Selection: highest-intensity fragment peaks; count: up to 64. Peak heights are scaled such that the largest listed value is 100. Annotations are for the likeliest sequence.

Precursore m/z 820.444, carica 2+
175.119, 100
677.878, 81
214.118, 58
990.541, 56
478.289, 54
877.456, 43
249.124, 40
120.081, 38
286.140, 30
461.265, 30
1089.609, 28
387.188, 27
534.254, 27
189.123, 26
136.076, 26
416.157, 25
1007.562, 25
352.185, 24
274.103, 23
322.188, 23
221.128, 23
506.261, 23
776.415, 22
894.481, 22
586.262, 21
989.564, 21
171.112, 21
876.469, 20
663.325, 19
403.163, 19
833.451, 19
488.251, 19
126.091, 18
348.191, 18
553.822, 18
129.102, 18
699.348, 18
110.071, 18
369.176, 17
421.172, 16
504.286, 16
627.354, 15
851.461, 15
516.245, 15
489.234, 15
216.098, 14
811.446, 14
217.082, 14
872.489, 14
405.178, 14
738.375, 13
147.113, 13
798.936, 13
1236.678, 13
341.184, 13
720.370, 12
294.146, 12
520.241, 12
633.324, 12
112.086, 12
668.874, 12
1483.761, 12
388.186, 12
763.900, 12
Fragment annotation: [(112.086, "immonium R-NH3"), (120.081, "immonium F"), (171.112, "b2"), (175.119, "y1"), (217.082, "internal DT"), (221.128, "internal TF-CO"), (249.124, "internal TF"), (274.103, "internal GDT"), (286.140, "b3"), (348.191, "internal TFV"), (369.176, "b4-H2O"), (387.188, "b4"), (421.172, "internal GDTF"), (461.265, "y3-NH3"), (478.289, "y3"), (504.286, "y8²⁺"), (506.261, "a5"), (516.245, "b5-H2O"), (534.254, "b5"), (553.822, "y9²⁺"), (627.354, "y10²⁺"), (633.324, "b6"), (663.325, "y5-NH3"), (668.874, "y11-H2O²⁺"), (677.878, "y11²⁺"), (763.900, "y13²⁺"), (876.469, "y7-H2O"), (877.456, "y7-NH3"), (894.481, "y7"), (990.541, "y8-NH3"), (1007.562, "y8"), (1089.609, "y9-NH3"), (1236.678, "y10-NH3")]
Possible peptides: {"LGDTFVLTLSDFRR": 0.99}
Chemical formula: C74H118N20O22
Intensity explained: 62%

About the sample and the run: Recorded for this sample: run type: standard. Fragmentation mode: HCD. The sample consists of synthetic peptides.